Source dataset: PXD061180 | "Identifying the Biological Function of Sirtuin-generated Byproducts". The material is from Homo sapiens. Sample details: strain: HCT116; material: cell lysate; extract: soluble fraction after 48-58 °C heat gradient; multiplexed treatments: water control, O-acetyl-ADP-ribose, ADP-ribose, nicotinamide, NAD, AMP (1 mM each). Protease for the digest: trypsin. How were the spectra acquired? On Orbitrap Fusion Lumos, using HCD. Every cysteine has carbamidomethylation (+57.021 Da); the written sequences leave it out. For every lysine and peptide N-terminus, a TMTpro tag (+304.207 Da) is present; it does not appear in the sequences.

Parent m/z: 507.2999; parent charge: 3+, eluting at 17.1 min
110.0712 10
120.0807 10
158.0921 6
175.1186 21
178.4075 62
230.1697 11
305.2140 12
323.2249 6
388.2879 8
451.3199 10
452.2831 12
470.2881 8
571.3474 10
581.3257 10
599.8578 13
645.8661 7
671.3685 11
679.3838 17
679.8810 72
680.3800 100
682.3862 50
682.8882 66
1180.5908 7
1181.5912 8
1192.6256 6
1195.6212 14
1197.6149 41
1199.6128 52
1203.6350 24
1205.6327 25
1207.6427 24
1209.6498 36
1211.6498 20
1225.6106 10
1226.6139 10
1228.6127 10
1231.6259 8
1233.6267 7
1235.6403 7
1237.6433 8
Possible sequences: {"FEQKGFR": "very likely, 90%"}
Molecular formula: C58[13C]14H112N14[15N]4O17 | Theoretical neutral mass: 1518.8804 Da | Matched intensity: 12% | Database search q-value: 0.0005 | Precursor neutral mass: 1518.878 Da | Residues whose order the peaks leave open: Q3-K4
Peaks accounted for:
175.1186 y1
470.2881 y5²⁺
452.2831 b1
581.3257 b2
571.3474 b4²⁺
599.8578 b5²⁺
158.0921 y1-NH3
120.0807 F immonium
305.2140 whole tag